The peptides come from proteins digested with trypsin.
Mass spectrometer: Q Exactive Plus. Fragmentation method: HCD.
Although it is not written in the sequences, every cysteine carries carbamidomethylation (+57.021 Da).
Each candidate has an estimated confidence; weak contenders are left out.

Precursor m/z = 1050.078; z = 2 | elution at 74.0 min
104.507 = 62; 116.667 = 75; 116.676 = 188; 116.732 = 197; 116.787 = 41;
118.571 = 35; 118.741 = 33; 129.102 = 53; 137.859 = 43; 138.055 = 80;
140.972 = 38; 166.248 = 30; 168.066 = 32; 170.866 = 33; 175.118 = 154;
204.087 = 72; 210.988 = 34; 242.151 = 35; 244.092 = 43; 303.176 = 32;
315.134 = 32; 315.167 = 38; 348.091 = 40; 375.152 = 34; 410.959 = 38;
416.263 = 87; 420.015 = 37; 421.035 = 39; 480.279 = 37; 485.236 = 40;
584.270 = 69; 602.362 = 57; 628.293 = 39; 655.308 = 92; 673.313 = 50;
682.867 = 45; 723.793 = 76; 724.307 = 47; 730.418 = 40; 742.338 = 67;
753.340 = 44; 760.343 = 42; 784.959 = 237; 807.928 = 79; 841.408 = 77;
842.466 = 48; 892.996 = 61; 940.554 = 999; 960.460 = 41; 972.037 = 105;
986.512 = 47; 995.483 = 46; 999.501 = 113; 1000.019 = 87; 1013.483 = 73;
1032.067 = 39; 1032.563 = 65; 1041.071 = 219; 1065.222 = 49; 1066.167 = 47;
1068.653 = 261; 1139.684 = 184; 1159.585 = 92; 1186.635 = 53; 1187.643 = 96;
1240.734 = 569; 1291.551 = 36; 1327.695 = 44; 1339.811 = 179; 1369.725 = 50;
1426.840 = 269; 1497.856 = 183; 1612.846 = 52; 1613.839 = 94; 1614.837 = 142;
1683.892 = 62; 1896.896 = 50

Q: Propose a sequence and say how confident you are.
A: GVGTTDAASVTAKPIQSVLQR (prob. 0.99)

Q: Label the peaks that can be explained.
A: [(129.102, "a2"), (175.118, "y1"), (242.151, "int IQ"), (303.176, "y2"), (315.167, "b4"), (375.152, "int GTTD"), (416.263, "y3"), (584.270, "b7-H2O"), (602.362, "y5"), (655.308, "b8-H2O"), (673.313, "b8"), (730.418, "y6"), (742.338, "b9-H2O"), (760.343, "b9"), (784.959, "y15^2"), (841.408, "b10-H2O"), (842.466, "y16^2"), (892.996, "y17^2"), (940.554, "y8"), (960.460, "b11"), (972.037, "y19^2"), (1013.483, "b12-H2O"), (1041.071, "parent-H2O^2"), (1068.653, "y9"), (1139.684, "y10"), (1159.585, "b13"), (1240.734, "y11"), (1339.811, "y12"), (1369.725, "b15"), (1426.840, "y13"), (1497.856, "y14"), (1683.892, "b18")]

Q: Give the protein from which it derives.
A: Legume lectin domain-containing protein (AXG93_4751s1310, A0A176VE99), residues 119 to 139; the same sequence is also encoded elsewhere (other genes: 1).

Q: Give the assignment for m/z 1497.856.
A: m/z 1497.856 = y14; the last 14 residues (ASVTAKPIQSVLQR), charge 1+.